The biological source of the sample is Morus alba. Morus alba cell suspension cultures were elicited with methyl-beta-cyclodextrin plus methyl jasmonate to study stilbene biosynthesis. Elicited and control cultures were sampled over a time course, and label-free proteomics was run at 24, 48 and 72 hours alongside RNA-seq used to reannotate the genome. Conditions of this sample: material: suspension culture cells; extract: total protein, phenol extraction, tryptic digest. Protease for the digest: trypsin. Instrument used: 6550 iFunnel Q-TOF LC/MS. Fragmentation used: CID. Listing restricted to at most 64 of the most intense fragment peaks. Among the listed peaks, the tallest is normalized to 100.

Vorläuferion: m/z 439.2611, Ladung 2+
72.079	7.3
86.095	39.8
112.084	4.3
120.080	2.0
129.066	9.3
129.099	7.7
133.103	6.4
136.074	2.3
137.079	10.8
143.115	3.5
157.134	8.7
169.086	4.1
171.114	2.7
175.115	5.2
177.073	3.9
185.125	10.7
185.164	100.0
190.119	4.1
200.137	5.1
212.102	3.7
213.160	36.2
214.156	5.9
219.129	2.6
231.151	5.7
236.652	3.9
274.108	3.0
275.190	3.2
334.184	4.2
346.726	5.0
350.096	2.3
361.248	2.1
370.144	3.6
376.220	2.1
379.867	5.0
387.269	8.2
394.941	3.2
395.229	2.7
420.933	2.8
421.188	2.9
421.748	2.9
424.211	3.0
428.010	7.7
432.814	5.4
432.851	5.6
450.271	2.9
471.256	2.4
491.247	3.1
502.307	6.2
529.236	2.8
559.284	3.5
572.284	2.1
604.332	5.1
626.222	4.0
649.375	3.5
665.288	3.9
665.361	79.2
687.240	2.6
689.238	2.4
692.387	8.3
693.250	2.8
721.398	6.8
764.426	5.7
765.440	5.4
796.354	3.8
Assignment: LVYDIVR
How sure: confident
Lower-ranked matches: none close
Calculated monoisotopic mass: 876.5069 Da | Explained intensity: 56% | Precursor neutral mass: 876.508 Da | Order not fixed by the main ion series: none
Interpreted peaks: 72.08 immonium V, 86.10 immonium L/I, 136.07 immonium Y, 175.12 y1, 185.16 a2, 213.16 b2, 376.22 b3, 387.27 y3, 491.25 b4, 604.33 b5, 665.36 y5, 764.43 y6